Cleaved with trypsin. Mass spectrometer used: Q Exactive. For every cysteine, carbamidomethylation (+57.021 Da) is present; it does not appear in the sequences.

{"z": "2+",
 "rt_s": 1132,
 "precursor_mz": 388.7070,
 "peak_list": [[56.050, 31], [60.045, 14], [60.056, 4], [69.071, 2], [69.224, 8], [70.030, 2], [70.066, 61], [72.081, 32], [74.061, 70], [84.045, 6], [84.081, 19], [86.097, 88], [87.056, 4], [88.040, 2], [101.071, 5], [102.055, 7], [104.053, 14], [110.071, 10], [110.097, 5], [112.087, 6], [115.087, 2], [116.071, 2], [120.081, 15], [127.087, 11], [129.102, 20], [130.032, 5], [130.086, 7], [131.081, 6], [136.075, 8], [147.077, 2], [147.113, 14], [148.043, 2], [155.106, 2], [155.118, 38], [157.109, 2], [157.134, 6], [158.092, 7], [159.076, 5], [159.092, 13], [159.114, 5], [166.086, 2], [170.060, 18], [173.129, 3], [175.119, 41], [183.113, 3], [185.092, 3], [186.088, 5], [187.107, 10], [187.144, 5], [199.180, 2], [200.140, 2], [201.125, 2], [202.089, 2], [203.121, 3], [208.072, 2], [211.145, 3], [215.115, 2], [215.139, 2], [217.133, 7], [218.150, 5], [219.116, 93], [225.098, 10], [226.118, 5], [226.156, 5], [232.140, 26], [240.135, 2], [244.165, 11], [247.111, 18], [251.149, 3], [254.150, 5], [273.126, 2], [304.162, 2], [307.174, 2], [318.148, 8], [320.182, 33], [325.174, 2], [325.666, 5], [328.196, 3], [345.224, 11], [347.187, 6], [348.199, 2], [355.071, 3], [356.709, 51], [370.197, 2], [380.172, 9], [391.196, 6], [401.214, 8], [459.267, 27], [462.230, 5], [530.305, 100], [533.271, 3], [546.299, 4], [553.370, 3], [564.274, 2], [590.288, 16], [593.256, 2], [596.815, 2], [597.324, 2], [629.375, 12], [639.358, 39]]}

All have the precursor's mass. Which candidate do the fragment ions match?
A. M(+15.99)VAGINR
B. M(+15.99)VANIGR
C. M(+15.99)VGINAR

Result: B, M(+15.99)VANIGR. Matches (b and y ions) = 6 for A, 8 for B and 4 for C.

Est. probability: 99%
Fragment matches: V immonium = 72.081, L/I immonium = 86.097, N immonium = 87.056, M immonium = 104.053, R-17 immonium = 112.087, y1-18 = 157.109, y1-17 = 158.092, y1 = 175.119, b2-64 = 183.113, y2-17 = 215.115, a2 = 219.116, y2 = 232.140, b2 = 247.111, b3-64 = 254.150, b3 = 318.148, y3-17 = 328.196, y3 = 345.224, precursor-64^2 = 356.709, y4 = 459.267, y5 = 530.305, y6 = 629.375